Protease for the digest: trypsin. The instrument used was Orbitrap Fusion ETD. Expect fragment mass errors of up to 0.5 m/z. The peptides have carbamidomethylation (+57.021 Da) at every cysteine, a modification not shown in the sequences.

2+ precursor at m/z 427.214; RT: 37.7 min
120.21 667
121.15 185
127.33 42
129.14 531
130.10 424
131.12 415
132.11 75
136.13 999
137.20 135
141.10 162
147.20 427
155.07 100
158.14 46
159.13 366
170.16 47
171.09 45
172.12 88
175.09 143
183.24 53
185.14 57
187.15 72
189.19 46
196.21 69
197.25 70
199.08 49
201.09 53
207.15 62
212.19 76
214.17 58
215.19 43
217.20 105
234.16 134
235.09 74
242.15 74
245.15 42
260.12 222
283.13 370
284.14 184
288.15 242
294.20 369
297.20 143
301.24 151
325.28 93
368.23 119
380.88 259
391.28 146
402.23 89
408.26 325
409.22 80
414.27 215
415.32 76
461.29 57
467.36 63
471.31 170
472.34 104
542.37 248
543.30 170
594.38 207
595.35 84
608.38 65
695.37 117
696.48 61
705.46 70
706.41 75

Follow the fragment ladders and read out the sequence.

The precursor is at m/z 427.214, its charge is 2+, and its neutral mass is 852.413 Da.

Here is the y series, read from the C-terminus and starting from water plus a proton (19.018):
y1 147.20: +128.18 = K/Q
y2 294.20: +147.00 = F
y3 408.26: +114.06 = N
y4 594.38: +186.12 = W
y5 695.37: +100.99 = T
Interval from the last y ion to the full peptide (MH+): 158.05 = a gap that fits A + S, or G + T (order open)

So far the sequence reads <gap 158.05>TWNF(K/Q), with masses in place of the unread parts.

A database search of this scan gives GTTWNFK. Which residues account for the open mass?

The gap of 158.05 is GT, calculated 158.069.
The whole peptide comes to 852.413 Da, against 852.413 measured.

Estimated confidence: 98%
Fragment assignments:
  120.21 F immonium
  129.14 y1-H2O
  141.10 b2-H2O
  147.20 y1
  242.15 b3-H2O
  260.12 b3
  294.20 y2
  391.28 y3-NH3
  408.26 y3
  409.22 y3 13C
  542.37 b5-H2O
  594.38 y4
  595.35 y4 13C
  695.37 y5
  696.48 y5 13C